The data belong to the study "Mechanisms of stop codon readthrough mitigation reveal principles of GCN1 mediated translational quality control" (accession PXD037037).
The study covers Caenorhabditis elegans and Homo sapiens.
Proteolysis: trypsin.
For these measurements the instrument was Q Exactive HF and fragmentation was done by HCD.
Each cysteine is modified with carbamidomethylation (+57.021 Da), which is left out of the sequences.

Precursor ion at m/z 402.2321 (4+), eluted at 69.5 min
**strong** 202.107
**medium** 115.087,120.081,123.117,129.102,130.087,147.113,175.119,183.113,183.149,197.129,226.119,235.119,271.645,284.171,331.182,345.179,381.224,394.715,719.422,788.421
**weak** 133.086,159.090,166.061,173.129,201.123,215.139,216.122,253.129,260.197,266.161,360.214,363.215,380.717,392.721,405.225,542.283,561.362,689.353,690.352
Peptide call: VPLGHHFVPQIPHK (confidence 90%)
Modifications: none; Calculated mass: 1604.8940 Da; Bond coverage: 6 of 13; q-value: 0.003; Organism: Caenorhabditis elegans
What each peak is: immonium F = 120.08 | y1-18 = 129.10 | y1-17 = 130.09 | y1 = 147.11 | b2 = 197.13 | y2-18 = 266.16 | y2 = 284.17 | y6^2 = 360.21 | y3-18 = 363.22 | y3 = 381.22 | b7^2 = 394.72 | int PLGH = 405.23 | int PLGHH = 542.28 | int PLGHHF = 689.35 | y6 = 719.42 | b7 = 788.42